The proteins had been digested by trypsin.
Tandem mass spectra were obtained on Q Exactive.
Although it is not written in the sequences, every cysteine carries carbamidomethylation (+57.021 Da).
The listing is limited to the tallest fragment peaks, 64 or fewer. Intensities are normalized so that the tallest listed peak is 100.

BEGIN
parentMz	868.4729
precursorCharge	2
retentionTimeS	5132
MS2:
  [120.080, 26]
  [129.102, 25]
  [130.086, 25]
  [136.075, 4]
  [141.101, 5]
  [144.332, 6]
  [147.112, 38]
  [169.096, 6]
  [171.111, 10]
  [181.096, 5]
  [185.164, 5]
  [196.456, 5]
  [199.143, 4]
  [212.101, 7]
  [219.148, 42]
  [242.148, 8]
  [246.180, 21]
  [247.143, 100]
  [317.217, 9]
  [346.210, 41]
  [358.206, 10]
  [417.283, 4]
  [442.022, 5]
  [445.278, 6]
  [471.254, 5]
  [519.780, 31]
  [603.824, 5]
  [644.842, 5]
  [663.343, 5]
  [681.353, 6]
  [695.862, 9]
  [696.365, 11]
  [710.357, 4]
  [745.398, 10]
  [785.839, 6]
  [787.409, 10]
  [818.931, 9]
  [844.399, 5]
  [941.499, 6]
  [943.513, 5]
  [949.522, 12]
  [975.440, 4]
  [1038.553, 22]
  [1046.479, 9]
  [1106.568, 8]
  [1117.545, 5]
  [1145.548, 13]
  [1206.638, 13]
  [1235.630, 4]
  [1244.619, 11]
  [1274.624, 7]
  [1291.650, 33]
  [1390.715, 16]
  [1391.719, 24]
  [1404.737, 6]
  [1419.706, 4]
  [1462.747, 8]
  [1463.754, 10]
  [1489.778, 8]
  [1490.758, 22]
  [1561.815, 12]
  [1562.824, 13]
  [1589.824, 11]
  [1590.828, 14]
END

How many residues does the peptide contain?
16 residues long.

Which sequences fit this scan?
VFVVGQYRPAGNMAVK - 99%

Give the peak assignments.
247.14	b2
219.15	a2
346.21	b3
147.11	y1
1291.65	y12
120.08	imm(F)
130.09	y1-NH3
129.10	y1-H2O
1391.72	a13
1490.76	b14
246.18	y2
1390.72	y13
1590.83	b15 iso1
1562.82	a15 iso1
949.52	b8
1561.82	a15
696.37	y13++ iso1
1589.82	b15
745.40	y14++
787.41	y8
1463.75	a14 iso1
171.11	int AV
317.22	y3
695.86	y13++
818.93	y15++
1462.75	a14
1106.57	y10
1489.78	y14
1274.62	y12-NH3
169.10	int PA
445.28	b4
943.51	y9
644.84	b12++
141.10	int PA-CO
199.14	int VV
1419.71	b13
136.08	imm(Y)
417.28	a4
710.36	b13++
Looks chimeric with: GALEAANEAAAASAPTPAPPQGSLTPNK, charge 3, m/z 868.11; its peaks: b3 242.15, y3 358.21, y9 941.50, y10 1038.55, y12 1206.64, y14 1404.74